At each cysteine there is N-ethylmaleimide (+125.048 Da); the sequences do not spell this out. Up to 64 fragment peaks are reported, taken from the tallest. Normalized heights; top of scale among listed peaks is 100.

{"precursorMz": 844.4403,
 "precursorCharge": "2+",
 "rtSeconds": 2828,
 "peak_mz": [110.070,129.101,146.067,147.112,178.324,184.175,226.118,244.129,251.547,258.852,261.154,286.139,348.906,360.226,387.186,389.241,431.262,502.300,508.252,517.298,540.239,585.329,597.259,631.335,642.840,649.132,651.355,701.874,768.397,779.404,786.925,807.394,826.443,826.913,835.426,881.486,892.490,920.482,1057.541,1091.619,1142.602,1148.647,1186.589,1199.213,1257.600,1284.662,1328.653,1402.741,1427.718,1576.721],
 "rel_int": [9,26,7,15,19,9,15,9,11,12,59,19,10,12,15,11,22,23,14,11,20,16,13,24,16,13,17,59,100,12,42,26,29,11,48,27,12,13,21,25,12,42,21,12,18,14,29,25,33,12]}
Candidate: DGITH(+15.99)GPLIHEAAVNK
Assignment confidence: strong
Not ruled out: none close
Modified residues: oxidation on H5
Identified fragments:
y1	147.11
y2	261.15
y3	360.23
y4	431.26
y5	502.30
y6	631.34
y7	768.40
y8	881.49
y10	1091.62
y11	1148.65
y12^2	651.36
y13	1402.74
y13^2	701.87
y15^2	786.93
b3	286.14
b4	387.19
b5	540.24
b6	597.26
b8	807.39
b9	920.48
b10	1057.54
b11	1186.59
b12	1257.60
b13	1328.65
b14	1427.72
y1-H2O	129.10
y2-NH3	244.13
y12-NH3	1284.66
y12-NH3^2	642.84
a8	779.40
a9	892.49
precursor-H2O^2	835.43
Imm-H	110.07

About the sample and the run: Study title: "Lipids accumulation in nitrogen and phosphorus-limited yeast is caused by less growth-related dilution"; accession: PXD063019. Species listed for the study: Yarrowia lipolytica and Rhodotorula toruloides. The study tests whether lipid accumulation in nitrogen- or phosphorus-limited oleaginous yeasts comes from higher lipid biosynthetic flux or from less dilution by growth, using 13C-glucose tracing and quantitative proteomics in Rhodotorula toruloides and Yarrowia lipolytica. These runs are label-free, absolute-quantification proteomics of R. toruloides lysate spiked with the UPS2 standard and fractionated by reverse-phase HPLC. Recorded for this sample: strain: IFO0880; material: cells; method: label-free data-dependent acquisition, Orbitrap Fusion Lumos. The protease here was trypsin. The spectra were recorded with HCD fragmentation.